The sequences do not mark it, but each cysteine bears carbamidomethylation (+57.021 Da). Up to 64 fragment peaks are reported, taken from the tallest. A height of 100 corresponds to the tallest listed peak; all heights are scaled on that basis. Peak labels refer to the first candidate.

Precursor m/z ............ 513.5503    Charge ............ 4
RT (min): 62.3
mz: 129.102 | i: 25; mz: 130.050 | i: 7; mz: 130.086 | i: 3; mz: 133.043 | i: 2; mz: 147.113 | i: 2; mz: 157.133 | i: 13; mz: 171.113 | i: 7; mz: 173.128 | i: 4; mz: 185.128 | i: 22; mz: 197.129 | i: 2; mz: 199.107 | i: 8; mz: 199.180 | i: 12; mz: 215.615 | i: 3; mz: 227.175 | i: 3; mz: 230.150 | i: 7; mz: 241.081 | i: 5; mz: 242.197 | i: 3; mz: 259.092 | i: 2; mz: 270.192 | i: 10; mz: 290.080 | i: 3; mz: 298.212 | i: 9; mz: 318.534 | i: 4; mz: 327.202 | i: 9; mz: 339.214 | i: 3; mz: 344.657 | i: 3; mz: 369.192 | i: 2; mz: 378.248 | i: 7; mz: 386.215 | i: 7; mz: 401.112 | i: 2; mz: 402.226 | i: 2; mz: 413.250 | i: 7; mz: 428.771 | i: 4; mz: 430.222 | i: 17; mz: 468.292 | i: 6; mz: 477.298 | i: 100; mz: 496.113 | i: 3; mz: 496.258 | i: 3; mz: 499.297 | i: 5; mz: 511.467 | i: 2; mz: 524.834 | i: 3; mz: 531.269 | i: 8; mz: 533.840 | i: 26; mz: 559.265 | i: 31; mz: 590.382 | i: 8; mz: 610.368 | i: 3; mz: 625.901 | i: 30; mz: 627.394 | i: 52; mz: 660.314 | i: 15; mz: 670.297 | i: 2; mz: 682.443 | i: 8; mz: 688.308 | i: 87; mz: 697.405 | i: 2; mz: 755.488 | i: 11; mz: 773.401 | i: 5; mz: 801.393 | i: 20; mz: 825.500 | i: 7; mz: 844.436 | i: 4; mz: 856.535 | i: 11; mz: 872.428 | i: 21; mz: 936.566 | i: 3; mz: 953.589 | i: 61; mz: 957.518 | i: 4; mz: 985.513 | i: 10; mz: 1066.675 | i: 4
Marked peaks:
| m/z | ion |
|---|---|
| 147.113 | y_1+ |
| 627.394 | y_5+ |
| 755.488 | y_6+ |
| 378.248 | y_6++ |
| 856.535 | y_7+ |
| 428.771 | y_7++ |
| 953.589 | y_8+ |
| 477.298 | y_8++ |
| 318.534 | y_8+++ |
| 1066.675 | y_9+ |
| 533.840 | y_9++ |
| 590.382 | y_10++ |
| 625.901 | y_11++ |
| 682.443 | y_12++ |
| 270.192 | b_2+ |
| 430.222 | b_3+ |
| 215.615 | b_3++ |
| 559.265 | b_4+ |
| 688.308 | b_5+ |
| 344.657 | b_5++ |
| 801.393 | b_6+ |
| 872.428 | b_7+ |
| 985.513 | b_8+ |
| 129.102 | y_1-H2O+ |
| 130.086 | y_1-NH3+ |
| 610.368 | y_5-NH3+ |
| 936.566 | y_8-NH3+ |
| 468.292 | y_8-H2O++ |
| 524.834 | y_9-H2O++ |
| 670.297 | b_5-H2O+ |
| 242.197 | a_2+ |
| 402.226 | a_3+ |
| 531.269 | a_4+ |
| 660.314 | a_5+ |
| 773.401 | a_6+ |
| 844.436 | a_7+ |
| 957.518 | a_8+ |
| 157.133 | internal IA-CO |
| 171.113 | internal PT-CO |
| 185.128 | internal IA |
| 199.107 | internal PT |
| 199.180 | internal II-CO |
| 227.175 | internal II |
| 230.150 | internal TK |
| 241.081 | internal EE-H2O |
| 259.092 | internal EE |
| 290.080 | internal CE |
| 298.212 | internal IAI |
| 327.202 | internal PTK |
| 133.043 | C(cam) immonium |
Assignment: RICEEIAIIPTKPLRNK [99%]
PTMs: only the fixed ones | Elemental formula: C90H159N27O25S | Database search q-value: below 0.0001 | Protein: Small ribosomal subunit protein eS17 (LOC113506555, A0A7E5WY31) | Residues: 33-49 | Neutral mass: 2050.172 Da | Order not fixed by the main ion series: R1-I2, P13-N16

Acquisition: Taxonomy: Trichoplusia ni. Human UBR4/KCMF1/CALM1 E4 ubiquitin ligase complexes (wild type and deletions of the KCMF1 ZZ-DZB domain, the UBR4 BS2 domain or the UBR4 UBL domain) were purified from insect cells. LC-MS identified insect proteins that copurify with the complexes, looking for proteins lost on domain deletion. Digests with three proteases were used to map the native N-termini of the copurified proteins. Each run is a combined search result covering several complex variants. Sample conditions: strain: High Five cells; material: purified recombinant human UBR4/KCMF1/CALM1 complex with copurified insect proteins; extract: HisTrap affinity and size-exclusion purification. The digest was prepared with trypsin. MS instrument: Orbitrap Exploris 480 | fragmentation: HCD.